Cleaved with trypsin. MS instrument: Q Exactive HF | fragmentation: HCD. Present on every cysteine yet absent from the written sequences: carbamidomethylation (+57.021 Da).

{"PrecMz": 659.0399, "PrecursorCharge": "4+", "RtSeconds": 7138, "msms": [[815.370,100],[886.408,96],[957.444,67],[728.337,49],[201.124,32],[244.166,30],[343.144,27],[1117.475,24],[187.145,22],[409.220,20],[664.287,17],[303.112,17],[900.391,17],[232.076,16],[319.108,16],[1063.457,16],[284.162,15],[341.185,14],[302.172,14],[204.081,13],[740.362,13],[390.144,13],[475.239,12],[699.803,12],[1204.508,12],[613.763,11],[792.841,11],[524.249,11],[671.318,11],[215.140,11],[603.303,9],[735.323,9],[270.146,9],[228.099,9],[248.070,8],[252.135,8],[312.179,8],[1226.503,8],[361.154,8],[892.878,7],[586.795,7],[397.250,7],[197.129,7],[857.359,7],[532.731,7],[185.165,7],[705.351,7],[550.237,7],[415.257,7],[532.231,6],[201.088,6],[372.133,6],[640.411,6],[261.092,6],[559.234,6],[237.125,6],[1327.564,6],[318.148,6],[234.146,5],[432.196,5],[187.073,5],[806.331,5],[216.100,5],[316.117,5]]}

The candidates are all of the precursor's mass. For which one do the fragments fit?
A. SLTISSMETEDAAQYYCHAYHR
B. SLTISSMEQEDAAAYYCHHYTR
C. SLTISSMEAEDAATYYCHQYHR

C

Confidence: 0.99
Peak annotations: 201.124 = b2, 284.162 = b3-H2O, 302.172 = b3, 312.179 = y2, 316.117 = AED internal, 397.250 = b4-H2O, 415.257 = b4, 475.239 = y3, 532.231 = y7(2+), 532.731 = y7(2+) iso1, 603.303 = y4, 613.763 = y8(2+), 664.287 = y9(2+), 699.803 = y10(2+), 735.323 = y11(2+), 740.362 = y5, 792.841 = y12(2+), 857.359 = y13(2+), 892.878 = y14(2+), 900.391 = y6, 1063.457 = y7, 1327.564 = y9